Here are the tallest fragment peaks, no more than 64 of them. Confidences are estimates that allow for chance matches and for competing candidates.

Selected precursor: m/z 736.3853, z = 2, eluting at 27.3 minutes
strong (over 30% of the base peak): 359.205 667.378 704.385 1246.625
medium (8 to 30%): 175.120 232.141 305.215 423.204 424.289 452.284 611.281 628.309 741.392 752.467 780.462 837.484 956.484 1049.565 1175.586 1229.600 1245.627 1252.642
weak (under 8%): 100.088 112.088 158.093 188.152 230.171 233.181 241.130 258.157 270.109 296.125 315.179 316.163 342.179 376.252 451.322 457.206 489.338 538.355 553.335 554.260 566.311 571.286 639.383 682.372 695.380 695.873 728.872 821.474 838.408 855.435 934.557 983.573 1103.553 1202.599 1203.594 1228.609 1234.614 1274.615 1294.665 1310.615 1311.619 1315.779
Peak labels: imm(R-NH3) 112.088, y_1-NH3 158.093, y_1 175.120, y_2-CH4SO 258.157, internal GPD 270.109, cleaved tag 305.215, y_3-CH4SO 359.205, y_3 423.204, a_1 424.289, b_1 452.284, b_2 553.335, y_5-CH4SO 571.286, y_6-CH4SO 628.309, a_3 639.383, b_3 667.378, parent-CH4SO++ 704.385, y_7-CH4SO 741.392, a_4 752.467, b_4 780.462, b_5 837.484, y_8-CH4SO 855.435, y_9-CH4SO 956.484, b_7 1049.565
Ranking:
1) [TMTpro]-FTNIGPDTM[Oxidation]R, 99%
PTMs: a TMTpro tag on the N-terminus and oxidation on M9
Formula: C57[13C]7H103N15[15N]2O20S
Calculated mass: 1470.7462 Da
Precursor error: +6.7 ppm
Matched intensity: 57%
Bonds covered: 7 of 9
From protein: Fibronectin (Fn1, P11276)

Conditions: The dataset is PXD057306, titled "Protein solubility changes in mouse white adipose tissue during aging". Organism: Mus musculus. Sample details: run type: fraction series; material: white adipose tissue; fraction: basic pH reverse phase fraction 34. The peptides come from proteins digested with trypsin. Acquired on Q Exactive HF with HCD.